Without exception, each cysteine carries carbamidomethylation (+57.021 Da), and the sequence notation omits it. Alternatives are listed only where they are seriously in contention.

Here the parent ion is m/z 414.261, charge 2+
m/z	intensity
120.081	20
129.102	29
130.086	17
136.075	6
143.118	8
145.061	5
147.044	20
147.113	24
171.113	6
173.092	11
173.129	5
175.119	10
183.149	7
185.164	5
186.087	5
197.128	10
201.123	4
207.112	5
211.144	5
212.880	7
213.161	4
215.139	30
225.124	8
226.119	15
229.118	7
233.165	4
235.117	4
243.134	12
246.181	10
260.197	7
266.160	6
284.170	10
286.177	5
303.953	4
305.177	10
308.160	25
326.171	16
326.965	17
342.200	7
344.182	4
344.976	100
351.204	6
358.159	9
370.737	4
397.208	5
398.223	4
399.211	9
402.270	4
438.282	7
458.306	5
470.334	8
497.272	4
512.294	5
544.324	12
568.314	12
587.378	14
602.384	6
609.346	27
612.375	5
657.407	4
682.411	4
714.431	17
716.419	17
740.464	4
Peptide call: LGIFLHK - very high
Backbone bonds with an ion: 5 of 6; Protein's organism: Homo sapiens; Neutral mass: 826.507 Da
Annotation: 129.102 y1-H2O, 147.113 y1, 120.081 immonium F, 714.431 y6, 130.086 y1-NH3, 544.324 y4, 284.170 y2, 143.118 a2, 171.113 b2, 266.160 y2-H2O, 657.407 y5

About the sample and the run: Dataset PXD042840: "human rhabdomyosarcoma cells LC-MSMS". The sample analysed here came from Homo sapiens. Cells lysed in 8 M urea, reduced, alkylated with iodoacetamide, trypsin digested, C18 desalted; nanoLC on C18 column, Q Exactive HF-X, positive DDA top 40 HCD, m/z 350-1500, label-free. Sample details: run type: blank. Proteins were cut into peptides with trypsin. The data were collected using HCD fragmentation.